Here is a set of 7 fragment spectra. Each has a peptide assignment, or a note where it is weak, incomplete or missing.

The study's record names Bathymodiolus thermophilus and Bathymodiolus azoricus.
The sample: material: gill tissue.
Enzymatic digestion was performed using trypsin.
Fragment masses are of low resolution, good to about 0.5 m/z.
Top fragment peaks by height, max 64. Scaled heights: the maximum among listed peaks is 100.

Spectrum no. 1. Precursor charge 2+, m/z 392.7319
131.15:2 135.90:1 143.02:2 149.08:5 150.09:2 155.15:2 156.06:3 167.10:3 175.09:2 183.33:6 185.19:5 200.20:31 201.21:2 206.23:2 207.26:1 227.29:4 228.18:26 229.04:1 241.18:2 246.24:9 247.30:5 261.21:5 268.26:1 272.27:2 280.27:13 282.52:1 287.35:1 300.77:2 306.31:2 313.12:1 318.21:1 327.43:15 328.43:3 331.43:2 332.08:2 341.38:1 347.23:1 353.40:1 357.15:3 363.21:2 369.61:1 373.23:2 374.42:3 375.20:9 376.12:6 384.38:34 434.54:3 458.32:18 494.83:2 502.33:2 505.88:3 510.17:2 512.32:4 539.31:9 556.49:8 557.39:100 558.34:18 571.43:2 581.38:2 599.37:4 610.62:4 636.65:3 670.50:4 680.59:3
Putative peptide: NIVPDVK
Confidence: 25%
Next best: n/a
Annotated peaks: y2 +VK (246.24), y4 +PD (458.32), y5 +V (557.39), y6 +I (670.50), b2 +NI (228.18), b5 +VPD (539.31), a2 (200.20), y5+i (558.34)

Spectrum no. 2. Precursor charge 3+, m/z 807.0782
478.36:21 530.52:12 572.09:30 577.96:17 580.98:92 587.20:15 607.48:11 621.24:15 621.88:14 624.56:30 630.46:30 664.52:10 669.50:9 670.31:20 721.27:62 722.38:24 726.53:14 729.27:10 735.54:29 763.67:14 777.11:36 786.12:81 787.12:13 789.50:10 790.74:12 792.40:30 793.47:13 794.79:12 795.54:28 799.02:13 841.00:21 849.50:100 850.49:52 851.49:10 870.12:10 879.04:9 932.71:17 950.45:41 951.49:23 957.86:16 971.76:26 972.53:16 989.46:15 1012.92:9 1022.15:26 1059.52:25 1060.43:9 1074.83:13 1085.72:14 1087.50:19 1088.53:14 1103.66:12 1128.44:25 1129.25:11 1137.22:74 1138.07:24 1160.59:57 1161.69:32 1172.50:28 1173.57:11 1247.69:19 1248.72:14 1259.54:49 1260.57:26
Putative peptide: unassigned

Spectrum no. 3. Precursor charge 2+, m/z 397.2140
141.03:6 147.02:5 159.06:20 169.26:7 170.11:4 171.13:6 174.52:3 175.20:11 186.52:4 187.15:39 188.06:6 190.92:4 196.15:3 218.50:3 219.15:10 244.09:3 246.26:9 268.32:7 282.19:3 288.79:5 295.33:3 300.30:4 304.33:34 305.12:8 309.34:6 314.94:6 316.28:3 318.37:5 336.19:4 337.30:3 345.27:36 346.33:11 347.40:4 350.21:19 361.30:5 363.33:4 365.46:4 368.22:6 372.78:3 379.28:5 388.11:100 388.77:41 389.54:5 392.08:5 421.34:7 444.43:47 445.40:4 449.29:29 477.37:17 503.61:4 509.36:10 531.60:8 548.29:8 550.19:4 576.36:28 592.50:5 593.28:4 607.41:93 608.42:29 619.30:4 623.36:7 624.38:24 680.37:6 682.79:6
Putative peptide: unknown

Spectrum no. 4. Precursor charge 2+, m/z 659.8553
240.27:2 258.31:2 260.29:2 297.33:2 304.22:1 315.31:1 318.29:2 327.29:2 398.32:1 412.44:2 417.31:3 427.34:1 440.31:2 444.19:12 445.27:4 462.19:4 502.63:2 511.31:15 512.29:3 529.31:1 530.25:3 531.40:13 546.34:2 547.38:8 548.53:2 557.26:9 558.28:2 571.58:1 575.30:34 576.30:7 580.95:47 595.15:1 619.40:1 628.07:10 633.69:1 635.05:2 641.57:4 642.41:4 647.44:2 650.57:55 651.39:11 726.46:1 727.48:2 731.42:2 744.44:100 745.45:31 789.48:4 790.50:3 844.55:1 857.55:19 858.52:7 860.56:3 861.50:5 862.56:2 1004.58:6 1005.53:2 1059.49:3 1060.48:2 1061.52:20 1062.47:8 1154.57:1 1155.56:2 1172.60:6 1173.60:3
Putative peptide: MKIELENSLNK
Confidence: 55%
Next best: n/a
Annotated peaks: y5 (575.30), y9 (1059.49), b6 (744.44), b10 (1172.60), y4-NH3 (444.19), y5-H2O (557.26), b10-NH3 (1155.56), precursor-H2O^2 (650.57), y4-NH3+i (445.27), y5+i (576.30), b6+i (745.45), y9+i (1060.48), b10+i (1173.60)

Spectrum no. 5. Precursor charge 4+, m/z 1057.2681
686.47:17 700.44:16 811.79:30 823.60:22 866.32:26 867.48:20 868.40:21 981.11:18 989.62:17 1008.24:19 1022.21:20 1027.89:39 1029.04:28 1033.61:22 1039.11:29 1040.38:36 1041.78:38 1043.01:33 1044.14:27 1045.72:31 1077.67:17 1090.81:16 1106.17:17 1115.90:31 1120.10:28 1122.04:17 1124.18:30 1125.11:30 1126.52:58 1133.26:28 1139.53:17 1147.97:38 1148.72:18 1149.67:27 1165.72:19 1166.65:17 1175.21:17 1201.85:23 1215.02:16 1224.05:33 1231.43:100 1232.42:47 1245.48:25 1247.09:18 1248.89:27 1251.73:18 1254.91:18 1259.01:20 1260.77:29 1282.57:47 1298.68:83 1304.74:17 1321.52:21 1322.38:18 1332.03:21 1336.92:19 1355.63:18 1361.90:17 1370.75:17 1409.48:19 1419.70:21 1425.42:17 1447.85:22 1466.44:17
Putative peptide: not identified

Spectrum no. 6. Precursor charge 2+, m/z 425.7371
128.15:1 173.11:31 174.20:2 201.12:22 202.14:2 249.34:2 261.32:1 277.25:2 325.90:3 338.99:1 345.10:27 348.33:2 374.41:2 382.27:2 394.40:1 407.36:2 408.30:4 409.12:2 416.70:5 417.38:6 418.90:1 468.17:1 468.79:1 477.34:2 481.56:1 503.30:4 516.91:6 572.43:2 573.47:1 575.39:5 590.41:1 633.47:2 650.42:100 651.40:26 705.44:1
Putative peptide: SIFELNK
Confidence: 85%
Next best: n/a
Annotated peaks: y3 +LNK (374.41), y4 +E (503.30), y5 +F (650.42), y5^2 (325.90), b2 +SI (201.12), a2 (173.11), precursor-H2O^2 (416.70), y5+i (651.40)

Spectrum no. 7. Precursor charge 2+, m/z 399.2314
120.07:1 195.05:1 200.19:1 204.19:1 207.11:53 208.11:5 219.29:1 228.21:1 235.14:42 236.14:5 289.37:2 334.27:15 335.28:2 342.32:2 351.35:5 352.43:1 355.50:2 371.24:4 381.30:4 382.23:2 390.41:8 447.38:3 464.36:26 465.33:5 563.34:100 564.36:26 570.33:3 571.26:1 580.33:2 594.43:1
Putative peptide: SFVIFGK
Confidence: 80%
Next best: n/a
Annotated peaks: y2 +GK (204.19), y3 +F (351.35), y4 +I (464.36), y5 +V (563.34), b2 +SF (235.14), b3 +V (334.27), b5 +IF (594.43), a2 (207.11), precursor-H2O^2 (390.41), y3+i (352.43), y4+i (465.33), y5+i (564.36)